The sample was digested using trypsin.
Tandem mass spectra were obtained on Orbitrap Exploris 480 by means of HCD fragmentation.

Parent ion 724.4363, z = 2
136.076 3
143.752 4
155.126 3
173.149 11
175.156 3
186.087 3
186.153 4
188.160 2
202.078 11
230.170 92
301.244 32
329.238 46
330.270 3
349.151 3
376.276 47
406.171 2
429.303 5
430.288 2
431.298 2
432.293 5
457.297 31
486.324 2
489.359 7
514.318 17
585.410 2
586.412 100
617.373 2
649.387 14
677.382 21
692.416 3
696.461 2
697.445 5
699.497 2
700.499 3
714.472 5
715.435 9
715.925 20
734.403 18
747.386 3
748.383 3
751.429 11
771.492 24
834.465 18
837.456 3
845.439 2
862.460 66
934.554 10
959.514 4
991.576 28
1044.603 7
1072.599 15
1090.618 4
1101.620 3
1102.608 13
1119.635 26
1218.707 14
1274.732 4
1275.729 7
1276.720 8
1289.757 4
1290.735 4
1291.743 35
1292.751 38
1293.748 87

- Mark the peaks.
  y1 +K[TMT6plex] 376.276
y2 +L 489.359
y3 +P 586.412
y4 +Q 714.472
y5 +G 771.492
y6 +Y 934.554
y7 +G 991.576
y8 +Q 1119.635
b1 +[TMT6plex]-V 329.238
b2 +Q 457.297
b3 +G 514.318
b4 +Y 677.382
b5 +G 734.403
b6 +Q 862.460
b7 +P 959.514
b8 +L 1072.599
y4-H2O 696.461
y4-NH3 697.445
y8-NH3 1102.608
b6-NH3 845.439
a1 301.244
a2 429.303
a3 486.324
a4 649.387
a6 834.465
a8 1044.603
prec-H2O^2+ 715.435
prec-NH3^2+ 715.925
internal QG 186.087
internal QGY 349.151
internal QGYG 406.171
imm Y 136.076
whole tag 230.170

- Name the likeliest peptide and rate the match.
  [TMT6plex]-VQGYGQPLK[TMT6plex] (confidence 0.99)